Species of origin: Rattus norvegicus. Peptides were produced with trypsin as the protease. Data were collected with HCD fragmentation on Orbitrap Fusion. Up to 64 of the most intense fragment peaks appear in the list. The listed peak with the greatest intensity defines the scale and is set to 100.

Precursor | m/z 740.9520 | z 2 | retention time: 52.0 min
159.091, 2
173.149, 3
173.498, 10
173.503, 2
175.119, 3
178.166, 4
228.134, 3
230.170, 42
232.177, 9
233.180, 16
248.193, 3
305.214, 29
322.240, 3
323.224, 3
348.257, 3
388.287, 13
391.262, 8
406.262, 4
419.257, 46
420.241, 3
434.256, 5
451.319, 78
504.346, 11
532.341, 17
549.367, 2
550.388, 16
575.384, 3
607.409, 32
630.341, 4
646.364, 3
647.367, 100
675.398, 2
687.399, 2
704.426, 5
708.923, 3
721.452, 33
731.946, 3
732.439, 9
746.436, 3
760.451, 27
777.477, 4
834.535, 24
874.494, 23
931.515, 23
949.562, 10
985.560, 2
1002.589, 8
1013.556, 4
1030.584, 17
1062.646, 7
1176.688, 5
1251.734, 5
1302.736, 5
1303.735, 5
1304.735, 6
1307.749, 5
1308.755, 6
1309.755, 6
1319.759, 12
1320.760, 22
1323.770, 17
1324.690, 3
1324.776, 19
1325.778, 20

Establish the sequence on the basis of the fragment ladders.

The precursor m/z of 740.9520 at charge 2+ translates to a neutral mass of 1479.889 Da.

y fragments, read from the C-terminus, starting with one water and one proton (19.018):
y1 451.319: +432.301 = K(+304.21)
y2 550.388: +99.069 = V
y3 607.409: +57.021 = G
y4 721.452: +114.043 = N
y5 834.535: +113.083 = L/I
y6 949.562: +115.027 = D
y7 1062.646: +113.084 = L/I
From the final y ion to the whole peptide (MH+): 418.25 = N with the terminal +304.21

b ladder (N-terminus first), start = proton (1.007):
b1 419.257: +418.250 = N with the terminal +304.21
b2 532.341: +113.084 = L/I
b3 647.367: +115.026 = D
b4 760.451: +113.084 = L/I
b5 874.494: +114.043 = N
b6 931.515: +57.021 = G
b7 1030.584: +99.069 = V
The whole peptide (MH+ - H2O) lies 432.30 above the last b ion, matching K(+304.21)

(+304.21)-NLDINGVK(+304.21) matches; calculated mass 1479.891 Da. The mass differences alone cannot distinguish L from I.

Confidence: 99%
Assignments: b3 at 647.367, y1 at 451.319, b1 at 419.257, y4 at 721.452, y3 at 607.409, tag ion at 305.214, b4 at 760.451, y5 at 834.535, b6 at 931.515, b5 at 874.494, b2 at 532.341, b7 at 1030.584, y2 at 550.388, a2 at 504.346, y6 at 949.562, prec-NH3 2+ at 732.439, a7 at 1002.589, a1 at 391.262, y7 at 1062.646, y4-NH3 at 704.426, b7-NH3 at 1013.556, b3-NH3 at 630.341, prec-H2O 2+ at 731.946, IN internal at 228.134